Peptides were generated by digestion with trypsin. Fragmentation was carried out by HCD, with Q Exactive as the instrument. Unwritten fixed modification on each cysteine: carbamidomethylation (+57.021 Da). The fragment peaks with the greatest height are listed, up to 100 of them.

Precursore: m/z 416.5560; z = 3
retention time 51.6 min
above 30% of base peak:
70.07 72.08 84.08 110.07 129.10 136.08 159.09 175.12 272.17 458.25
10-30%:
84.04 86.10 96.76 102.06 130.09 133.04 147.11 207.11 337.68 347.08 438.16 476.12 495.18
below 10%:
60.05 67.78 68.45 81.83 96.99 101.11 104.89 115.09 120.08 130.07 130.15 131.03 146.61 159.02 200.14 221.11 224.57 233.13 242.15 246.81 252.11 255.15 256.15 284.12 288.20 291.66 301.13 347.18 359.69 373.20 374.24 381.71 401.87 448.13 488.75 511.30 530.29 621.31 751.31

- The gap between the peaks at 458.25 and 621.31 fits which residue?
  The peaks are 163.06 apart, matching tyrosine (Y) with residue mass 163.06.

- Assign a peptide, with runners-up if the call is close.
  KKESGPYWPR - 99%

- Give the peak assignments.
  [(60.05, "immonium S"), (70.07, "immonium P"), (84.04, "immonium E-H2O"), (84.08, "immonium K-NH3"), (101.11, "a1"), (102.06, "immonium E"), (129.10, "b2++"), (136.08, "immonium Y"), (159.09, "immonium W"), (175.12, "y1"), (221.11, "y3-NH3++"), (255.15, "y2-NH3"), (272.17, "y2"), (359.69, "y5++"), (458.25, "y3"), (488.75, "b8++"), (530.29, "b5"), (621.31, "y4")]

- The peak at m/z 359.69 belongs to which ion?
  What appears at m/z 359.69 is y5++, namely the last 5 residues (PYWPR), charge 2+.

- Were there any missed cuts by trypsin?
  2, located after K1 and K2.